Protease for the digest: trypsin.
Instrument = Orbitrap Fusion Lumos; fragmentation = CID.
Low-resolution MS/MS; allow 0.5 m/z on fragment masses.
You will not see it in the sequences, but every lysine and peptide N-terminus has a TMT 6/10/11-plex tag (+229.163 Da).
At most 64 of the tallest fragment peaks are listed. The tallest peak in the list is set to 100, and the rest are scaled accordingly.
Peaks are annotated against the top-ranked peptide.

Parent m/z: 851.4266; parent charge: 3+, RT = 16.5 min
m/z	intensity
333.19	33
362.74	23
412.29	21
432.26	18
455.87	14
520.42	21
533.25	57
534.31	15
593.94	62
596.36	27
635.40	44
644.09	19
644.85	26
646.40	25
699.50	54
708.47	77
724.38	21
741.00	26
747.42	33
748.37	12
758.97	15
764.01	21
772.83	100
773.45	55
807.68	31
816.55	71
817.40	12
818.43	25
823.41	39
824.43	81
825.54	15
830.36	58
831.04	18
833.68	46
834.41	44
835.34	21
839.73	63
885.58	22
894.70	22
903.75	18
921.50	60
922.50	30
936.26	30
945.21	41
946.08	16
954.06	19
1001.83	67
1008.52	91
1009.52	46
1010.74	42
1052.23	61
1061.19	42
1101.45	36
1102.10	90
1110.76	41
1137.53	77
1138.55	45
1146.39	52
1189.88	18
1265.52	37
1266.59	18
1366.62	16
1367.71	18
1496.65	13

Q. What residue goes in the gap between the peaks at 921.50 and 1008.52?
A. The gap equals 87.02 and corresponds to serine (S), which has a residue mass of 87.03.

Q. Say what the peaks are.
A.
| m/z | ion |
|---|---|
| 333.19 | y3 |
| 362.74 | b5^2 |
| 412.29 | b6^2 |
| 432.26 | y4 |
| 455.87 | b7^2 |
| 533.25 | y5 |
| 534.31 | y5 13C |
| 593.94 | b9^2 |
| 596.36 | b4 |
| 646.40 | y6 |
| 699.50 | b11-H2O^2 |
| 708.47 | b11^2 |
| 724.38 | b5 |
| 747.42 | y7 |
| 764.01 | b12-H2O^2 |
| 772.83 | b12^2 |
| 816.55 | b13^2 |
| 823.41 | b6 |
| 834.41 | y8 |
| 835.34 | y8 13C |
| 903.75 | b15^2 |
| 921.50 | y9 |
| 922.50 | y9 13C |
| 954.06 | b16^2 |
| 1008.52 | y10 |
| 1009.52 | y10 13C |
| 1061.19 | b18^2 |
| 1110.76 | b19^2 |
| 1137.53 | y11 |
| 1138.55 | y11 13C |
| 1146.39 | b20^2 |
| 1189.88 | b21^2 |
| 1265.52 | y12 |
| 1266.59 | y12 13C |
| 1366.62 | y13 |

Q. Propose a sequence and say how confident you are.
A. AGTHQVSM[Oxidation]ETQESSSTLTVASR
Confidence: 0.99

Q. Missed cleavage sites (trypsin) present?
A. Count: 0.

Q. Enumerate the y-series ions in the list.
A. y3, y4, y5, y6, y7, y8, y9, y10, y11, y12 and y13.